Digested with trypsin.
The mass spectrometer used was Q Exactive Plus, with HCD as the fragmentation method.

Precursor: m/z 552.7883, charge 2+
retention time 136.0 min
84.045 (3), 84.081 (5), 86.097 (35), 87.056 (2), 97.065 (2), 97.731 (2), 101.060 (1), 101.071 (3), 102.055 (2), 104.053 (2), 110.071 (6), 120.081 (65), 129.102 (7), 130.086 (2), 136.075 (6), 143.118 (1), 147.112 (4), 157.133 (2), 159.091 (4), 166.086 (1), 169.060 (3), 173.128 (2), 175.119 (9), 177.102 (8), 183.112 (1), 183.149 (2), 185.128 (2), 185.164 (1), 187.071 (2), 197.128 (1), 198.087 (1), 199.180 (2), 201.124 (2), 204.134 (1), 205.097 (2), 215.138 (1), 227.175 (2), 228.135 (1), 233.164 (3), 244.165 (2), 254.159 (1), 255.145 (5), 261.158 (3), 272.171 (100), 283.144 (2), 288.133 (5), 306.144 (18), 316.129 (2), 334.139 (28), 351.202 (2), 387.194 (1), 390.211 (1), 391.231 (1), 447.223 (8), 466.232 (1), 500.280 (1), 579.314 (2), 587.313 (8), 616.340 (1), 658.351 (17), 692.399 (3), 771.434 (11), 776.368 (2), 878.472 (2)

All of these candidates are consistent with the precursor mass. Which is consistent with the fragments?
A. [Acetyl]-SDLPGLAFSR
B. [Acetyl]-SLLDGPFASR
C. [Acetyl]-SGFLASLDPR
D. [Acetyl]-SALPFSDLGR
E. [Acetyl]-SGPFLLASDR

C. Ion types: b and y; matched: 1 for A, 1 for B, 10 for C, 1 for D and 2 for E.

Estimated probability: 99%
Fragment assignments: {"y1": 175.119, "y2": 272.171, "y3": 387.194, "y4": 500.280, "y5": 587.313, "y6": 658.351, "y7": 771.434, "b2": 187.071, "b3": 334.139, "b4": 447.223, "y2-H2O": 254.159, "y2-NH3": 255.145, "b2-H2O": 169.060, "b3-H2O": 316.129, "a1": 102.055, "a3": 306.144, "internal LA-CO": 157.133, "internal SL-CO": 173.128, "internal GF-CO": 177.102, "internal SL-H2O": 183.112, "internal LA": 185.128, "internal SL": 201.124, "internal GF": 205.097, "internal FL-CO": 233.164, "internal FL": 261.158, "imm. L/I": 86.097, "imm. F": 120.081}
Likely co-fragmented peptide: AGVWLIDFGK, 2+, precursor 553.31. Ions: y1 147.112, y2 204.134, b3 228.135, y3 351.202, y4 466.232, y5 579.314, y6 692.399, y7 878.472